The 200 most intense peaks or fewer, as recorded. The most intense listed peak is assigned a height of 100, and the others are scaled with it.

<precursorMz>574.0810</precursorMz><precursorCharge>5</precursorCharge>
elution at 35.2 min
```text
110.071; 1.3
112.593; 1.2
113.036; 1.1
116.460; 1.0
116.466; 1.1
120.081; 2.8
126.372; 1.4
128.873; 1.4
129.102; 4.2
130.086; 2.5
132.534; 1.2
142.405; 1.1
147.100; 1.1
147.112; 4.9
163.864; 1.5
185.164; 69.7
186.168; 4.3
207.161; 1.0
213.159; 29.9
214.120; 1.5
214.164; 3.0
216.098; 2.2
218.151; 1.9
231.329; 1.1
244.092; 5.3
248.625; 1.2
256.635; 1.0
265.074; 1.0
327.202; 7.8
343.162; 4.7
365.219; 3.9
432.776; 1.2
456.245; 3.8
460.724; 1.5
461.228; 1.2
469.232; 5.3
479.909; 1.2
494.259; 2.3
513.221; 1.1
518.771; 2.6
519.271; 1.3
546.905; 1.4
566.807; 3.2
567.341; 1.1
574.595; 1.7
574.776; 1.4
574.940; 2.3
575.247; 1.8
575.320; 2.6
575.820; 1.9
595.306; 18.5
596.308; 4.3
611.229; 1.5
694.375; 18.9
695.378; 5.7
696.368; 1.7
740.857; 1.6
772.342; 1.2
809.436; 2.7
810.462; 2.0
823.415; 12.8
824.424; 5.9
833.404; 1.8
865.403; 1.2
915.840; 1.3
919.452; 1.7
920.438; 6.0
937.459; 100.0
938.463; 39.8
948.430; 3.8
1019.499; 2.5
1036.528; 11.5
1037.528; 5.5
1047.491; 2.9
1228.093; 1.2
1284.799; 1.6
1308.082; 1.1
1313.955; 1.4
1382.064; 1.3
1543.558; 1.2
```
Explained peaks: 110.071 is imm(H); 120.081 is imm(F); 129.102 is y1-H2O; 130.086 is y1-NH3; 147.112 is y1; 185.164 is int(LV-CO); 186.168 is int(LV-CO) isotope; 213.159 is int(LV); 214.120 is int(VN); 214.164 is int(LV) isotope; 216.098 is int(NE-CO); 218.151 is y2; 244.092 is int(NE); 327.202 is int(LVN); 343.162 is int(VNE); 365.219 is y3; 456.245 is int(LVNE); 460.724 is y8-NH3^2+; 461.228 is y8-NH3^2+ isotope; 469.232 is y8^2+; 494.259 is y4; 518.771 is y9^2+; 519.271 is y9^2+ isotope; 595.306 is y5; 596.308 is y5 isotope; 694.375 is y6; 695.378 is y6 isotope; 823.415 is y7; 824.424 is y7 isotope; 919.452 is y8-H2O; 920.438 is y8-NH3; 937.459 is y8; 938.463 is y8 isotope; 1019.499 is y9-NH3; 1036.528 is y9; 1037.528 is y9 isotope
Candidate: [+43.0058]-Q[+0.9840]YLQQC[+57.0215]PFEDHVKLVNEVTEFAK
Certainty: toss-up
Competing matches: [+43.0058]-QYLQQC[+57.0215]PFEDHVKLVNEVTEFAK selected as M+1 - long shot; [+43.0058]-QYLQQ[+0.9840]C[+57.0215]PFEDHVKLVNEVTEFAK - long shot; [+43.0058]-QYLQ[+0.9840]QC[+57.0215]PFEDHVKLVNEVTEFAK - long shot

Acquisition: Organism(s): Homo sapiens. The method of fragmentation was HCD.